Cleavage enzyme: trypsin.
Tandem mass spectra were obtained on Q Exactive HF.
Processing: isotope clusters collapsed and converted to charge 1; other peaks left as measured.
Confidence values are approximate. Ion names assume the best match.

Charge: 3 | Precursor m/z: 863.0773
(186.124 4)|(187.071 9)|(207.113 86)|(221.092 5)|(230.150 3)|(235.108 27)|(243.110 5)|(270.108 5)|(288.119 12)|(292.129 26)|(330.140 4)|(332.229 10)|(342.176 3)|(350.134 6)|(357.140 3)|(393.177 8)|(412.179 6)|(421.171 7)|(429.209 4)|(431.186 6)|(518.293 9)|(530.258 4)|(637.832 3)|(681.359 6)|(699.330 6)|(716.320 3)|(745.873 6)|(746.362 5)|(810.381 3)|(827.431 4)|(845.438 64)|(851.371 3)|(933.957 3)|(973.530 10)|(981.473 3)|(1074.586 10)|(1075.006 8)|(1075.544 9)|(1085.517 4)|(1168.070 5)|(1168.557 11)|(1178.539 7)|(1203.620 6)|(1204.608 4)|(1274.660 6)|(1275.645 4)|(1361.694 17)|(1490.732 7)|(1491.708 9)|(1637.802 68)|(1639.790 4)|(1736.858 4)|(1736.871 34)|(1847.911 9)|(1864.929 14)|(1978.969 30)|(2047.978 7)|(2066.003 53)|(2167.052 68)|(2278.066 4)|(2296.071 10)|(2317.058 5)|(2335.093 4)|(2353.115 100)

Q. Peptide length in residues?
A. Its length is 24 residues.

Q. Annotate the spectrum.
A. y3+ +GKK 332.229; y5+ +GE 518.293; y8+ +PTE 845.438; y9+ +K 973.530; y10+ +T 1074.586; y11+ +E 1203.620; y12+ +A 1274.660; y12++ 637.832; y13+ +S 1361.694; y14+ +E 1490.732; y14++ 745.873; y15+ +F 1637.802; y16+ +V 1736.871; y17+ +Q 1864.929; y18+ +N 1978.969; y19+ +S 2066.003; y20+ +T 2167.052; y22+ +GE 2353.115; b2+ +AY 235.108; b3+ +G 292.129; b4+ +E 421.171; y8-H2O+ 827.431; y17-NH3+ 1847.911; y18-NH3++ 981.473; y19-H2O+ 2047.978; y21-H2O+ 2278.066; y22-H2O+ 2335.093; y22-NH3++ 1168.557; a2+ 207.113; a4+ 393.177; internal-GK 186.124; internal-GE 187.071; internal-YG 221.092; internal-TK 230.150; internal-NQ 243.110; internal-GET-H2O 270.108; internal-GET 288.119; internal-SNQ 330.140; internal-NQV 342.176; internal-YGE 350.134; internal-SNQV 429.209; internal-TSNQ 431.186

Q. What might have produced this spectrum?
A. AYGETSNQVFESAETKPTEGEGKK (almost certain)

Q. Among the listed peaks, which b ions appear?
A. b2, b3 and b4.

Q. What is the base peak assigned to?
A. The peak at m/z 2353.115 comes from y22+, that is, the last 22 residues (GETSNQVFESAETKPTEGEGKK), charge 1+.

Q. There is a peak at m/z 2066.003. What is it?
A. The m/z 2066.003 peak is y19+, meaning the last 19 residues (SNQVFESAETKPTEGEGKK), charge 1+.